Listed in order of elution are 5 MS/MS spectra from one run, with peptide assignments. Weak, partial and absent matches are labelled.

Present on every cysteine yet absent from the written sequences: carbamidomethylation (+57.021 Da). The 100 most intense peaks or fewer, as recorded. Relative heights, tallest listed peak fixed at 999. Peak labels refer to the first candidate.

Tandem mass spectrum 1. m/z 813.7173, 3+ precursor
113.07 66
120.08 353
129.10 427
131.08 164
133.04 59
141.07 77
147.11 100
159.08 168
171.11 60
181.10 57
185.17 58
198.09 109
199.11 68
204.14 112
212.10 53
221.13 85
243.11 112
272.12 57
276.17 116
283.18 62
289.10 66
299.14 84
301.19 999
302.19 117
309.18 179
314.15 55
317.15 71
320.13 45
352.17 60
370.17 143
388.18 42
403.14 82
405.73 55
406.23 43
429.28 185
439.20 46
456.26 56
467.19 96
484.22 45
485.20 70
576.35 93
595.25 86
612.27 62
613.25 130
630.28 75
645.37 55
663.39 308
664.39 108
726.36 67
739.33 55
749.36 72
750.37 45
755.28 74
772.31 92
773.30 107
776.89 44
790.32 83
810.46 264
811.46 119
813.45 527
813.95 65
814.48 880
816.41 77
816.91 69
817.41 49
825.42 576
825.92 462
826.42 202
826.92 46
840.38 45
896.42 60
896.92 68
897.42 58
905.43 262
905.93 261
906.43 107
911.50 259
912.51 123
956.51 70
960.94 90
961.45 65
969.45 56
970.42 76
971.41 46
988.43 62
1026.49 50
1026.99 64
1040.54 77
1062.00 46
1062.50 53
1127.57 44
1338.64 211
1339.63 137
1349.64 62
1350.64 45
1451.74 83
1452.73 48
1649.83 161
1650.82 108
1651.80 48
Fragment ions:
147.11 → y1
204.14 → y2
301.19 → y3
429.28 → y4
576.35 → y5
663.39 → y6
810.46 → y7
405.73 → y7++
911.50 → y8
456.26 → y8++
1040.54 → y9
1127.57 → y10
1338.64 → y13
1451.74 → y14
726.36 → y14++
776.89 → y15++
1649.83 → y16
825.42 → y16++
905.43 → y17++
969.45 → y18++
1026.49 → y19++
1062.00 → y20++
159.08 → b2
317.15 → b4
388.18 → b5
630.28 → b7
790.32 → b8
988.43 → b10
129.10 → y1-H2O
283.18 → y3-H2O
645.37 → y6-H2O
816.41 → y16-H2O++
896.42 → y17-H2O++
960.94 → y18-NH3++
141.07 → b2-H2O
198.09 → b3-H2O
299.14 → b4-H2O
370.17 → b5-H2O
484.22 → b6-H2O
485.20 → b6-NH3
612.27 → b7-H2O
613.25 → b7-NH3
772.31 → b8-H2O
773.30 → b8-NH3
970.42 → b10-H2O
131.08 → a2
171.11 → int. PT-CO
181.10 → int. PT-H2O
199.11 → int. PT
243.11 → int. NQ
276.17 → int. FK
289.10 → int. QC
314.15 → int. ANQ
403.14 → int. NQC
120.08 → immonium F
133.04 → immonium C(cam)
302.19 → y3 M+1
664.39 → y6 M+1
811.46 → y7 M+1
816.91 → y16-H2O++ M+1
825.92 → y16++ M+1
826.42 → y16++ M+2
826.92 → y16++ M+3
896.92 → y17-H2O++ M+1
897.42 → y17-H2O++ M+2
905.93 → y17++ M+1
906.43 → y17++ M+2
912.51 → y8 M+1
961.45 → y18-NH3++ M+1
1026.99 → y19++ M+1
1062.50 → y20++ M+1
1339.63 → y13 M+1
1452.73 → y14 M+1
ID: GTGTANQCPTID[Dehydrated]GGSETFSFKPGK, 85%
PTMs: dehydration on D12
Intensity explained: 76%
Protein: Oxygen-evolving enhancer protein 1-1, chloroplastic (PSBO1, P23321)
Observed mass: 2438.130 Da

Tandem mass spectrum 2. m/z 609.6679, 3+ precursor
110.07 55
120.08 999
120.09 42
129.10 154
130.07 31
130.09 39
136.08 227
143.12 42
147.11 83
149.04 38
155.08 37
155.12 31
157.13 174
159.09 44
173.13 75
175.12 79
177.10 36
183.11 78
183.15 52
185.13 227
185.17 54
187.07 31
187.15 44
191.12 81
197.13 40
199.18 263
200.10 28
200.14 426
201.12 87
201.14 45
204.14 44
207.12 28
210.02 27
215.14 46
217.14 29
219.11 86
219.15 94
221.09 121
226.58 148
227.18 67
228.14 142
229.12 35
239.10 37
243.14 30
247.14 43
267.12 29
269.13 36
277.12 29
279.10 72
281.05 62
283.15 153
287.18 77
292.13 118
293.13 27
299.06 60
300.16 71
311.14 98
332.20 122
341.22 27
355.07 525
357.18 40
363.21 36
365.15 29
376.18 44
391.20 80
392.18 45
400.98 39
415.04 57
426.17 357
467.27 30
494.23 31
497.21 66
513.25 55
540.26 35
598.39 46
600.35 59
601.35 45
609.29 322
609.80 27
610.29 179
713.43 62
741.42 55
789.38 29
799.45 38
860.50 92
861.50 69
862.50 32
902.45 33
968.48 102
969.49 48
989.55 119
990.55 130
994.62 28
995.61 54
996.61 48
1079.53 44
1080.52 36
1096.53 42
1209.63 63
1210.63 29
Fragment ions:
147.11 → y1
204.14 → y2
376.18 → y4
513.25 → y5
968.48 → y10
1096.53 → y11
1209.63 → y12
227.18 → b2
129.10 → y1-H2O
130.09 → y1-NH3
540.26 → y11-NH3++
199.18 → a2
292.13 → int. SGF
341.22 → int. VIQ
391.20 → int. SGFV
110.07 → immonium H
120.08 → immonium F
293.13 → int. SGF M+1
969.49 → y10 M+1
1210.63 → y12 M+1
ID: IISGFVIQGGDIIHGDGK as its M+1 isotope, 90%
PTMs: none
Intensity explained: 27%
Observed mass: 1825.982 Da (M+1 peak)

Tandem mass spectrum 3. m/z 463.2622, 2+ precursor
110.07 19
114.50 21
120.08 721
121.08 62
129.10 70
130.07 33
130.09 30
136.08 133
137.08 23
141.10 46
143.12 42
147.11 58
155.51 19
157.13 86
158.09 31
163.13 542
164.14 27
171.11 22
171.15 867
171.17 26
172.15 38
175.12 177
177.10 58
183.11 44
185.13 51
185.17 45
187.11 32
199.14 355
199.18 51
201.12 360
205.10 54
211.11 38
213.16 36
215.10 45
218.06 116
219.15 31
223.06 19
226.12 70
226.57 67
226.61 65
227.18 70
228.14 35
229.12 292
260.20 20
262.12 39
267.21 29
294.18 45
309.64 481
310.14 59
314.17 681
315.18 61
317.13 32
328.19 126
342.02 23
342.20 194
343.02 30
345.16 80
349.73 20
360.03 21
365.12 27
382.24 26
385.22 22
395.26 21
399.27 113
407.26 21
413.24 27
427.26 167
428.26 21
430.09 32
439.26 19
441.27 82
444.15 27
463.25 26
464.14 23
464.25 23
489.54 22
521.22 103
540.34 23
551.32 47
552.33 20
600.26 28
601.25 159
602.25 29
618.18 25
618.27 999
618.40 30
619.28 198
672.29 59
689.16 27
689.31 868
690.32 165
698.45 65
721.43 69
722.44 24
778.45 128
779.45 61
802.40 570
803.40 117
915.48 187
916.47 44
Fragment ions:
147.11 → y1
294.18 → y2
407.26 → y3
551.32 → y5
721.43 → y7
778.45 → y8
205.10 → b2
262.12 → b3
129.10 → y1-H2O
130.09 → y1-NH3
177.10 → a2
120.08 → immonium F
121.08 → immonium F M+1
552.33 → y5 M+1
779.45 → y8 M+1
ID: FGGLGSLFK, 85%
PTMs: none
Intensity explained: 13%
Observed mass: 924.510 Da

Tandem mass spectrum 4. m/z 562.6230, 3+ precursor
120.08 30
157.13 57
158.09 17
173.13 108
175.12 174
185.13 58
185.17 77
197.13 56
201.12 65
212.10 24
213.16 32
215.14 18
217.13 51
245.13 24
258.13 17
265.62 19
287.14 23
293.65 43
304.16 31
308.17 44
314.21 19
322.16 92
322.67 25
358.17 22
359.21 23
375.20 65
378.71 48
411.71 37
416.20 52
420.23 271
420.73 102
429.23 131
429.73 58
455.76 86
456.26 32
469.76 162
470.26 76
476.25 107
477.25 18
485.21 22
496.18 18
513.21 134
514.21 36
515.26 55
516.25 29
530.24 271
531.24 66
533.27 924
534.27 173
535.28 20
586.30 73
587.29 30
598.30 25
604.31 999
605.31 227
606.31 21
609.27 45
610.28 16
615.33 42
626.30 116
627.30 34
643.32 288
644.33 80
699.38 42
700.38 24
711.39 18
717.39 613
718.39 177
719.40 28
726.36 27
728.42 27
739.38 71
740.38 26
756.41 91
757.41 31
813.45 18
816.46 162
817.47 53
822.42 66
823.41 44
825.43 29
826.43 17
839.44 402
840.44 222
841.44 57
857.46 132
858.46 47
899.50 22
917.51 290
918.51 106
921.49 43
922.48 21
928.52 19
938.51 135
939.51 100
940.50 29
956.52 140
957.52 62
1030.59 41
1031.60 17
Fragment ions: no assignments
ID: not identified
Observed mass: 1684.847 Da

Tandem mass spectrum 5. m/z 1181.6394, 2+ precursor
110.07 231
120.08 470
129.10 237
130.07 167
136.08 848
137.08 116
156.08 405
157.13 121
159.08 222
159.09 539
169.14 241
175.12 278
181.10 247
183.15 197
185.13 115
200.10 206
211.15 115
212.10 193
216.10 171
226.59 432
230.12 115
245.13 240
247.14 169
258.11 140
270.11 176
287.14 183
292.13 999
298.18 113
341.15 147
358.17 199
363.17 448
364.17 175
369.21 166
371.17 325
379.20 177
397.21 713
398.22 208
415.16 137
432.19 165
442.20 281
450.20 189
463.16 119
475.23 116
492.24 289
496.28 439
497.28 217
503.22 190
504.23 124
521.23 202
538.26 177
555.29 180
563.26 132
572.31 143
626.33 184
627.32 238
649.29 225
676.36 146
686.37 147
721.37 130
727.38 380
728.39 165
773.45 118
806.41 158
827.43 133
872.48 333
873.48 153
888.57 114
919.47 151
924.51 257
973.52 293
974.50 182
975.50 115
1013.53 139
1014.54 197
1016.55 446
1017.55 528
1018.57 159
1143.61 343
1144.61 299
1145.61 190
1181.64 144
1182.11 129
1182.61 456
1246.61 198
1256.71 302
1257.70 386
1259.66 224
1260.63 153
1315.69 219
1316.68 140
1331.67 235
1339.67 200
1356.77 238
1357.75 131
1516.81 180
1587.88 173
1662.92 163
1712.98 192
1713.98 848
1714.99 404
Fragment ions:
156.08 → y1
371.17 → y3
442.20 → y4
555.29 → y5
626.33 → y6
727.38 → y7
973.52 → y9
1143.61 → y11
572.31 → y11++
1256.71 → y12
1712.98 → y16
292.13 → b2
363.17 → b3
450.20 → b4
521.23 → b5
649.29 → b6
538.26 → y5-NH3
432.19 → b4-H2O
503.22 → b5-H2O
212.10 → int. ASA-H2O
230.12 → int. ASA
287.14 → int. QAS
358.17 → int. QASA
110.07 → immonium H
120.08 → immonium F
136.08 → immonium Y
137.08 → immonium Y M+1
364.17 → b3 M+1
504.23 → b5-H2O M+1
728.39 → y7 M+1
1144.61 → y11 M+1
1145.61 → y11 M+2
1713.98 → y16 M+1
1714.99 → y16 M+2
ID: YQASAQPFLVLGIFVTALASQH as its M+1 isotope, 99%
PTMs: none
Intensity explained: 42%
Observed mass: 2361.264 Da (M+1 peak)

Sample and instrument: Taxon: Arabidopsis thaliana. Digest: trypsin. Run on Orbitrap Exploris 240, fragmented with HCD.